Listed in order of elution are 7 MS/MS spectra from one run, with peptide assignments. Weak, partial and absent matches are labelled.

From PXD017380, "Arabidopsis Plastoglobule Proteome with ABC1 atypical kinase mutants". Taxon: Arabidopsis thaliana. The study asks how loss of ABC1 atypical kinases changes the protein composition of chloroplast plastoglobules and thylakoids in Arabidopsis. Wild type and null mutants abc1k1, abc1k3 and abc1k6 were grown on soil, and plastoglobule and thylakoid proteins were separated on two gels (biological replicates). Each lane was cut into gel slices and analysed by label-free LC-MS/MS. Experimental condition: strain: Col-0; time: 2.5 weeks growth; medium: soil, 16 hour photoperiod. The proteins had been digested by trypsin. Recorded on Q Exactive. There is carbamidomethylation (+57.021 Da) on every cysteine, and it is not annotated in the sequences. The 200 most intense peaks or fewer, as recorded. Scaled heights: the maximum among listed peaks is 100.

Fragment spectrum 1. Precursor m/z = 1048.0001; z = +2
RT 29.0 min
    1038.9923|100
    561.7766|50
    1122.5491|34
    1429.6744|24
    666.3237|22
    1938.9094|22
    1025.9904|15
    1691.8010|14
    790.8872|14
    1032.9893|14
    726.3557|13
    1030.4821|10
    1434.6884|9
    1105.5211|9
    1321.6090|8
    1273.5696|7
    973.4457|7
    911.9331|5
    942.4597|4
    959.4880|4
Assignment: SGQIEELTDYHRPYGSSR
Reliability: very likely
Next best: none in contention
Elemental formula: C89H135N27O32; Share of listed intensity explained: 84%
Fragment ions: y9++ at 561.7766; y6 at 666.3237; y12++ at 726.3557; y13++ at 790.8872; y15++ at 911.9331; y8-NH3 at 942.4597; y8 at 959.4880; b9 at 973.4457; prec-H2O++ at 1038.9923; y9-NH3 at 1105.5211; y9 at 1122.5491; b11 at 1273.5696; y11-NH3 at 1321.6090; b12 at 1429.6744; y12-NH3 at 1434.6884; y14-H2O at 1691.8010

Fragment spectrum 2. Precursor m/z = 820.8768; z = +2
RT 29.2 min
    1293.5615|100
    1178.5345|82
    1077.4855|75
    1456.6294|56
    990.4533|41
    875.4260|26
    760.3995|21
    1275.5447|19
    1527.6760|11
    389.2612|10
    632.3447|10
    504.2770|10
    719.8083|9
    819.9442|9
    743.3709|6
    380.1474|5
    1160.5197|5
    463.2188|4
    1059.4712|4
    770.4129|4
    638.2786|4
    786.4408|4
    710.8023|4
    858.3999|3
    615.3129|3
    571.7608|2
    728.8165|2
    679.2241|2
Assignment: LAYTAHLEEDYCR
Reliability: very likely
Next best: none in contention
Elemental formula: C71H105N19O24S; Share of listed intensity explained: 39%
Fragment ions: y10-H2O++ at 638.2786; y11-H2O++ at 719.8083; y11++ at 728.8165; b7 at 770.4129; y10-H2O at 1275.5447; y10 at 1293.5615; y11 at 1456.6294; y12 at 1527.6760

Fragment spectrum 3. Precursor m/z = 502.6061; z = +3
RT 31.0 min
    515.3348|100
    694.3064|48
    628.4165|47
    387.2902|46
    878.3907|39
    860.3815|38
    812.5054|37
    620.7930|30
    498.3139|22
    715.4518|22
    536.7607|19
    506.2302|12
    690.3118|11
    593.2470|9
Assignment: TSFKDDPSLQIVR
Reliability: very likely
Next best: none in contention
Elemental formula: C66H108N18O22; Share of listed intensity explained: 76%; Taxon: Arabidopsis thaliana
Fragment ions: y4-NH3 at 498.3139; internal FKDD at 506.2302; y4 at 515.3348; y5 at 628.4165; b6 at 694.3064; y6 at 715.4518; y7 at 812.5054; b8-H2O at 860.3815; b8 at 878.3907

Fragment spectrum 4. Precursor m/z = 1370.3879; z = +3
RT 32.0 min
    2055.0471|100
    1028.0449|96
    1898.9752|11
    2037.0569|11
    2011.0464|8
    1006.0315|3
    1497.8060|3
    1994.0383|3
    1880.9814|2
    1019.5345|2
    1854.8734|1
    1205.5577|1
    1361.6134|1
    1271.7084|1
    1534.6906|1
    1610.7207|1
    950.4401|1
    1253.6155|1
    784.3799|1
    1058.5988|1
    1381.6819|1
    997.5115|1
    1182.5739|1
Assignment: M(+15.99)VNFNSAVNILEVVQVSPPSSNSLTLPLTYFDLGWLK
Reliability: toss-up
Next best: NLASNRQSSGDLLVLQLQELISLAYQISTIQFENM(+15.99)R [long shot]
Different peptides fit this precursor.
Fragment ions for the first candidate: y18-NH3++ at 1019.5345; y18++ at 1028.0449; y16 at 1880.9814; b19-H2O at 2037.0569; b19 at 2055.0471

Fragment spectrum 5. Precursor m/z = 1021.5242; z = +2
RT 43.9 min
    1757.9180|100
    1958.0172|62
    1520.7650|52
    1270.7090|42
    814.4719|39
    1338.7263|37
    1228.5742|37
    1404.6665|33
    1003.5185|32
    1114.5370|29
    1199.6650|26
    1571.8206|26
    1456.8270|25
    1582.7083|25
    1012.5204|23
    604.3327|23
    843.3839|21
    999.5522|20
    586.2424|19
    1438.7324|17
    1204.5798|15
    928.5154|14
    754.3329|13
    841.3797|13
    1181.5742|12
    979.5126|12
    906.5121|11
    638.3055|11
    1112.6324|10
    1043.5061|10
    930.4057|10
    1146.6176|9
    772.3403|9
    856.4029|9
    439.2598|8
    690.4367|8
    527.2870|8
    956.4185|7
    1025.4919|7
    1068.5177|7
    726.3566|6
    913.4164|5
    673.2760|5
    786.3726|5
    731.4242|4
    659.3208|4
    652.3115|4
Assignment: HFWDSVASLANPIGSVVDK
Reliability: near certain
Next best: none in contention
Elemental formula: C93H140N24O28; Share of listed intensity explained: 57%
Fragment ions: b4 at 586.2424; y6 at 604.3327; b5 at 673.2760; b6-H2O at 754.3329; b6 at 772.3403; y8 at 814.4719; b7 at 843.3839; y9 at 928.5154; b8 at 930.4057; y10 at 999.5522; prec-H2O++ at 1012.5204; b9-H2O at 1025.4919; b9 at 1043.5061; y11 at 1112.6324; b10 at 1114.5370; y12 at 1199.6650; b11 at 1228.5742; y13 at 1270.7090; b13 at 1438.7324; y15 at 1456.8270; y16 at 1571.8206; y17 at 1757.9180

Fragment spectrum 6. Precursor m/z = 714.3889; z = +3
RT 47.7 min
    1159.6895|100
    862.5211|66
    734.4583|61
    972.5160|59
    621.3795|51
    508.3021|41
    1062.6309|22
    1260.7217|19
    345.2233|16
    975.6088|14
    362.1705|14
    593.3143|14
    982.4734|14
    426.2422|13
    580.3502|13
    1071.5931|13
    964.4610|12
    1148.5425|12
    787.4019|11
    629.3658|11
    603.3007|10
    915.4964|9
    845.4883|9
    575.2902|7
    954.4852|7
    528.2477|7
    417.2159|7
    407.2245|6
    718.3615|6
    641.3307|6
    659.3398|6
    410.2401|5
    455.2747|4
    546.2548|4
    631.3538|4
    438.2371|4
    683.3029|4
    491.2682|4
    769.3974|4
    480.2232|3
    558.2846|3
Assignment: LGTYWPYTPSIQLLYGLR
Reliability: near certain
Next best: none in contention
Elemental formula: C104H153N23O26; Share of listed intensity explained: 66%
Fragment ions: y3 at 345.2233; internal PYT at 362.1705; b4-H2O at 417.2159; y4-NH3 at 491.2682; y10++ at 580.3502; b5-H2O at 603.3007; y5 at 621.3795; internal PYTPSI at 659.3398; b6 at 718.3615; y6 at 734.4583; y7-NH3 at 845.4883; y7 at 862.5211; b8-H2O at 964.4610; y8 at 975.6088; b8 at 982.4734; y9 at 1062.6309; b10-H2O at 1148.5425; y10 at 1159.6895; y11 at 1260.7217
Another precursor seems to contribute: LGANVGSAQGPTGLGK, charge 2, m/z 713.89; its peaks: y7 at 629.3658; y10 at 915.4964; y11 at 972.5160; y12 at 1071.5931

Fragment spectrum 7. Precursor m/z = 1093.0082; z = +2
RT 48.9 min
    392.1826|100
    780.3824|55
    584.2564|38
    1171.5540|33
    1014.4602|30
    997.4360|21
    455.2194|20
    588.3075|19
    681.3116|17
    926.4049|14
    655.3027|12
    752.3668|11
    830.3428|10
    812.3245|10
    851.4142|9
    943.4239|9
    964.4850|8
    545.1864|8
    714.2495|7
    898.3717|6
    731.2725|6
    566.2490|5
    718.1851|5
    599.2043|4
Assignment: NEDGEWVLAPVEEEPVPEF
Reliability: very likely
Next best: none in contention
Elemental formula: C99H141N21O35; Share of listed intensity explained: 75%
Fragment ions: y3 at 392.1826; internal PVEE at 455.2194; b5 at 545.1864; internal PVEEE at 584.2564; y5 at 588.3075; internal PVEEEP at 681.3116; b6-NH3 at 714.2495; b6 at 731.2725; b7-H2O at 812.3245; b7 at 830.3428; b8-NH3 at 926.4049; b8 at 943.4239; b9-NH3 at 997.4360; b9 at 1014.4602; y10 at 1171.5540